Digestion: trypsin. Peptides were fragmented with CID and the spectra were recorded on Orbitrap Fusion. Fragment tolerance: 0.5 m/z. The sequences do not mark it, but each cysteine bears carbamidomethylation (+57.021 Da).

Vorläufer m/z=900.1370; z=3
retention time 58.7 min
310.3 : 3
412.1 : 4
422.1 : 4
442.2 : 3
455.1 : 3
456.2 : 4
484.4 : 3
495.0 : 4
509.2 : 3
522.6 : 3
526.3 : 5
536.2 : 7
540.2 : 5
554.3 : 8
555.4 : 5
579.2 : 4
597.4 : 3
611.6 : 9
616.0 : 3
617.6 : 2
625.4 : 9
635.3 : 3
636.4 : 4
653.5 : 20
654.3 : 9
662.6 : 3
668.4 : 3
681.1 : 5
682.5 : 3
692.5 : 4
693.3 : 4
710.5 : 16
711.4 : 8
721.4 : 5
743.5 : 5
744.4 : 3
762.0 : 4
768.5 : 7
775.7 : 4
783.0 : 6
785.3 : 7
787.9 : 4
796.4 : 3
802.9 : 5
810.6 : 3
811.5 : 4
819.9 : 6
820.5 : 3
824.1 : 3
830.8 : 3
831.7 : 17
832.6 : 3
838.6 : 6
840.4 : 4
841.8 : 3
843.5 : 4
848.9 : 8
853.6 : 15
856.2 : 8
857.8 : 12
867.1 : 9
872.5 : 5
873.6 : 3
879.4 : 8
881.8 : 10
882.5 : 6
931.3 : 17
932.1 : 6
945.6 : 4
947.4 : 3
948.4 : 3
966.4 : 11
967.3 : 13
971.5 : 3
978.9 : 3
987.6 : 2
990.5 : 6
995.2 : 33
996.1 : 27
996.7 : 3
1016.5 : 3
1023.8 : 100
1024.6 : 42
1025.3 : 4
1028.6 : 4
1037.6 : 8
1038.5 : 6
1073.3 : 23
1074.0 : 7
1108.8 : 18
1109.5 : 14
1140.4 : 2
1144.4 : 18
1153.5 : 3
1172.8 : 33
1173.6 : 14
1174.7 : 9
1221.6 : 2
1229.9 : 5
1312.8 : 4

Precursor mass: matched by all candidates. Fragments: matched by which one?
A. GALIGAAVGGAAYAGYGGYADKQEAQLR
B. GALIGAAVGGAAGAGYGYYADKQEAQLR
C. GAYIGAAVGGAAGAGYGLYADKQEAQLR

Result: B, GALIGAAVGGAAGAGYGYYADKQEAQLR.

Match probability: 99%
Peak identities: 554.3 b7; 611.6 y10 2+; 625.4 a8; 653.5 b8; 654.3 b8 M+1; 710.5 b9; 711.4 b9 M+1; 831.7 y14 2+; 838.6 b11; 857.8 y26 3+; 867.1 y15 2+; 872.5 y7; 873.6 y7 M+1; 931.3 y17 2+; 966.4 y18 2+ or b13; 987.6 y8; 995.2 y19 2+; 1023.8 y20 2+; 1037.6 b14; 1038.5 b14 M+1; 1073.3 y21 2+; 1108.8 y22 2+; 1144.4 y23 2+; 1172.8 y24 2+; 1221.6 y10